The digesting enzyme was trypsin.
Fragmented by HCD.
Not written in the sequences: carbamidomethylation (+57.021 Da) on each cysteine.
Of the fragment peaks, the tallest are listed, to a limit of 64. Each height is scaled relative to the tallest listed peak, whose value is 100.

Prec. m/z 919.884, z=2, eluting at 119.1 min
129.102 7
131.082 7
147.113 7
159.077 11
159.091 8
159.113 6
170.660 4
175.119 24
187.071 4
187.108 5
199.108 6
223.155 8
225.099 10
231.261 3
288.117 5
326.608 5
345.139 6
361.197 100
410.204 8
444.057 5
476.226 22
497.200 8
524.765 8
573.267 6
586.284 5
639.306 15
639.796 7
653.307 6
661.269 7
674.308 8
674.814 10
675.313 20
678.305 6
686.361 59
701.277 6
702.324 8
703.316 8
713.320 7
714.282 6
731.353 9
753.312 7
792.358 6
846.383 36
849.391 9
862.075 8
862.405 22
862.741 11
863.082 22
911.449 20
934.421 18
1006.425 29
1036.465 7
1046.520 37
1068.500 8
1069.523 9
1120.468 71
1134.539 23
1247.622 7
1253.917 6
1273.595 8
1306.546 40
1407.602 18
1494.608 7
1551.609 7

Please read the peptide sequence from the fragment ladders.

At charge 2+, a precursor m/z of 919.884 gives a neutral mass of 1837.753 Da.

y-ion ladder, read starting at the C-terminus, from H2O plus a proton (19.018):
y1 175.119: +156.101 = R
y2 361.197: +186.078 = W
y3 476.226: +115.029 = D
y5 686.361: +210.135 = maybe L/I + P; order not shown
y6 846.383: +160.022 = C(+57.02)
y7 1006.425: +160.042 = C(+57.02)
y8 1120.468: +114.043 = N
y9 1306.546: +186.078 = W
y10 1407.602: +101.056 = T
From the end of the y ladder to the whole peptide (MH+): 431.16 = a gap that this step does not resolve

b-ion ladder, read starting at the N-terminus, from a single proton (1.007):
b2 159.077: +158.070 = maybe A + S, or G + T; order not shown
b3 288.117: +129.040 = E
b4 345.139: +57.022 = G

Given the precursor mass, the b ion at 345.139 and the y ion at 1407.602 break bonds that are 87.03 apart: S

From these steps alone: {158.070}EGSTWNCC{210.135}DWR.

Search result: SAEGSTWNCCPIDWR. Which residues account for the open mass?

The gap of 158.070 is SA, calculated 158.069.
The gap of 210.135 is PI, calculated 210.137.
Its calculated mass is 1837.751 Da, and the precursor gives 1837.753.

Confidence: firm
Interpreted peaks:
* 131.082 = a2
* 159.077 = b2
* 159.091 = immonium W
* 175.119 = y1
* 187.071 = internal-EG
* 288.117 = b3
* 345.139 = b4
* 361.197 = y2
* 476.226 = y3
* 686.361 = y5
* 846.383 = y6
* 1006.425 = y7
* 1120.468 = y8
* 1306.546 = y9
* 1407.602 = y10
* 1494.608 = y11